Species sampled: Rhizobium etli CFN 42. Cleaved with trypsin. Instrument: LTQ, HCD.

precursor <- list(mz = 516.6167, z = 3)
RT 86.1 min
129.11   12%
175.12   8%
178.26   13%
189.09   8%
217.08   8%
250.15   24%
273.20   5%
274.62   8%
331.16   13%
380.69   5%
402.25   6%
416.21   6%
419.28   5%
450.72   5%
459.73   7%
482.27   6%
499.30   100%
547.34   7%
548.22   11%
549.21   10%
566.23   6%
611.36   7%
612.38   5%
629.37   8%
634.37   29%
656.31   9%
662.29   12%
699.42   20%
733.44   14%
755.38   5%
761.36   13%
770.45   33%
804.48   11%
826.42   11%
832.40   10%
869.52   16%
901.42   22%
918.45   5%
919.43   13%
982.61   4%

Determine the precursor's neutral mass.
With 1.00728 as the proton mass, (m/z − 1.00728) × 3 = 1546.828 Da.

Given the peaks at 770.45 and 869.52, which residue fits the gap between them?
The gap comes to 99.07. The residue that fits is valine (V), residue mass 99.07.

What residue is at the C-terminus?
Arginine, i.e. R.

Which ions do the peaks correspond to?
175.12 y1 +R, 402.25 y3 +QV, 499.30 y4 +P, 250.15 y4(2+), 612.38 y5 +I, 699.42 y6 +S, 770.45 y7 +A, 869.52 y8 +V, 982.61 y9 +L, 566.23 b5, 482.27 y4-NH3, 548.22 b5-H2O, 549.21 b5-NH3, 274.62 b5-H2O(2+), 662.29 b6-NH3, 331.16 b6-H2O(2+), 761.36 b7-NH3, 380.69 b7-H2O(2+), 832.40 b8-NH3, 416.21 b8-H2O(2+), 918.45 b9-H2O, 919.43 b9-NH3, 459.73 b9-H2O(2+)

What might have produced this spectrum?
1) QNDAHLVASIPQVR - near certain

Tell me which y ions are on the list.
y1, y3, y4, y5, y6, y7, y8 and y9.